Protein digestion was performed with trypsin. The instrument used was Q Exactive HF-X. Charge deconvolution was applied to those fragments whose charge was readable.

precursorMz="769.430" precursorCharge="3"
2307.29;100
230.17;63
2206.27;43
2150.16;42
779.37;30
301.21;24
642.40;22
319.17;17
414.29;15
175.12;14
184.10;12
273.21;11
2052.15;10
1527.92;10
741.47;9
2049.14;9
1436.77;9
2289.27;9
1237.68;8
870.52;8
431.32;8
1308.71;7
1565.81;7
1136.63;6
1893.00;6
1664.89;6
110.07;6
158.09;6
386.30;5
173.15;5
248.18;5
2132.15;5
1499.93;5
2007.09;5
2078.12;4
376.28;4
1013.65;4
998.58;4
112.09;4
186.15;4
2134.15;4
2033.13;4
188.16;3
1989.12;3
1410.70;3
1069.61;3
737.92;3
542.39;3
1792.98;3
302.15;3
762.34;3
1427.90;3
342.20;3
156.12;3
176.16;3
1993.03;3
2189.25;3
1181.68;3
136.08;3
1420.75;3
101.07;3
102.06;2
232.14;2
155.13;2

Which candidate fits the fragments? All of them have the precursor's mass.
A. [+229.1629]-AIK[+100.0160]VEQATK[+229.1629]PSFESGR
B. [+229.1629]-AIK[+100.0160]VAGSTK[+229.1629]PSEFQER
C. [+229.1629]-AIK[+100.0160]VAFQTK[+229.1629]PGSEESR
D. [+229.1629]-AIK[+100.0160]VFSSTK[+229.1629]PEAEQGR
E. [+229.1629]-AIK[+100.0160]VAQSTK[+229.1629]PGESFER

It is A, [+229.1629]-AIK[+100.0160]VEQATK[+229.1629]PSFESGR.

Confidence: 0.90
What each peak is: 175.12 (y1+), 232.14 (y2+), 319.17 (y3+), 779.37 (y7+), 1136.63 (y8+), 1237.68 (y9+), 1308.71 (y10+), 1436.77 (y11+), 1565.81 (y12+), 1664.89 (y13+), 1893.00 (y14+), 301.21 (b1+), 414.29 (b2+), 642.40 (b3+), 741.47 (b4+), 870.52 (b5+), 998.58 (b6+), 1069.61 (b7+), 1527.92 (b9+), 158.09 (y1-NH3+), 302.15 (y3-NH3+), 762.34 (y7-NH3+), 273.21 (a1+), 386.30 (a2+), 1499.93 (a9+), 101.07 (immonium Q), 102.06 (immonium E), 112.09 (immonium R-NH3), 230.17 (whole tag)